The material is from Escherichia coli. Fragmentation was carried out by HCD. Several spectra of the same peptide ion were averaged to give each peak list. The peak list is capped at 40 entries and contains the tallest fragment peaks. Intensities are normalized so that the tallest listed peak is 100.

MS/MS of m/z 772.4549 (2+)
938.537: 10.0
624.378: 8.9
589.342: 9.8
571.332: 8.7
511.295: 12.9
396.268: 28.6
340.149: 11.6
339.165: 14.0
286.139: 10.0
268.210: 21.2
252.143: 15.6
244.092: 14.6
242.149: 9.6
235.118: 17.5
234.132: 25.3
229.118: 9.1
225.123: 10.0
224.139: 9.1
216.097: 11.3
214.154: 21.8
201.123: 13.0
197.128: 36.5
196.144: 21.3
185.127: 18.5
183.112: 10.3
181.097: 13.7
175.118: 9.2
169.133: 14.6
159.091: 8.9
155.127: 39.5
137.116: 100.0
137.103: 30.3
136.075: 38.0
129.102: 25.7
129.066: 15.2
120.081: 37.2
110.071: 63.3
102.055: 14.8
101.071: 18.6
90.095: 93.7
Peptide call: QLDK(+8.01)LNSLLDGALK(+8.01), 0.99
Mods: a heavy SILAC label on K4 and a heavy SILAC label on K14 | Formula: C55[13C]12H118N14[15N]4O22 | Explained intensity: 39% | From protein: Uncharacterized protein YggE (yggE, P0ADS6) | Residues: 121-134
Fragment matches: 155.127 [y1]; 268.210 [y2]; 396.268 [y4]; 511.295 [y5]; 624.378 [y6]; 938.537 [y9]; 242.149 [b2]; 137.116 [y1-18]; 224.139 [b2-18]; 225.123 [b2-17]; 339.165 [b3-18]; 340.149 [b3-17]; 589.342 [b5-17]; 101.071 [a1]; 214.154 [a2]; 244.092 [DGA internal]; 286.139 [LDG internal]